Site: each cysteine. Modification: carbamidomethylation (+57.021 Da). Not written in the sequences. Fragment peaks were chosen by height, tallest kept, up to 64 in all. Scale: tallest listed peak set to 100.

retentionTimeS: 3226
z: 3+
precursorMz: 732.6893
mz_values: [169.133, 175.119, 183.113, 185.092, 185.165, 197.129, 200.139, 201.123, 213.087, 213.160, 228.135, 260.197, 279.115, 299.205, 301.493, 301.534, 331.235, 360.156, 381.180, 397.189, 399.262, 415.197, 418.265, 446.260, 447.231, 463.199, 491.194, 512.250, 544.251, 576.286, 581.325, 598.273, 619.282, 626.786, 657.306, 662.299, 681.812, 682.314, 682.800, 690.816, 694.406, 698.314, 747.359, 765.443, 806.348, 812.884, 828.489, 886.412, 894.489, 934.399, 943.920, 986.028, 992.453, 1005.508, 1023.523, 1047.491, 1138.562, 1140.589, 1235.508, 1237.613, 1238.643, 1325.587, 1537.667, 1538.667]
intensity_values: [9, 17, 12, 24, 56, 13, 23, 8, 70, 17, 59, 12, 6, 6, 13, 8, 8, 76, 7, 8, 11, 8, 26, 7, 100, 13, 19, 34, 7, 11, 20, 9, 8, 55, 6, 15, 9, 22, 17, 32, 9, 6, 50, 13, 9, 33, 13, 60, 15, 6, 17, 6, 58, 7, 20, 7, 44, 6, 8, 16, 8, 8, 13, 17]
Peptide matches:
1. VIPDFMLQGGDFTRGN[Deamidated]GTGGR - secure, 98%
Modified residues: deamidation on N16; Formula: C94H146N28O31S; Calculated monoisotopic mass: 2195.0430 Da; Precursor mass error: +1.4 ppm; Intensity explained: 57%; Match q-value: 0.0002; Measured neutral mass: 2195.046 Da; Residues whose order the peaks leave open: V1-I2, G10-D11, F12-R14, G15-N16, G17-G20
Peak assignments:
m/z 175.12: y(1)
m/z 447.23: y(5)
m/z 619.28: y(7)
m/z 512.25: y(10)(2+)
m/z 598.27: y(12)(2+)
m/z 626.79: y(13)(2+)
m/z 690.82: y(14)(2+)
m/z 747.36: y(15)(2+)
m/z 812.88: y(16)(2+)
m/z 886.41: y(17)(2+)
m/z 943.92: y(18)(2+)
m/z 992.45: y(19)(2+)
m/z 213.16: b(2)
m/z 544.25: y(6)-H2O
m/z 681.81: y(14)-H2O(2+)
m/z 185.17: a(2)
m/z 185.09: internal PD-CO
m/z 213.09: internal PD
m/z 279.12: internal FM
m/z 360.16: internal PDF
m/z 491.19: internal PDFM

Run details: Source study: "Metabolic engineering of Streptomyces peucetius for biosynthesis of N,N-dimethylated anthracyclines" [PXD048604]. The specimen is from Streptomyces peucetius subsp. caesius. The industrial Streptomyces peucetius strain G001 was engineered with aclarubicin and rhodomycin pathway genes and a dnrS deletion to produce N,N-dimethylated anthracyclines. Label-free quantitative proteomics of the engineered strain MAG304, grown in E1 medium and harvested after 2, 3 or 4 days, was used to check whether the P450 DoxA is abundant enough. Protease: trypsin. MS instrument: Q Exactive HF | fragmentation: HCD.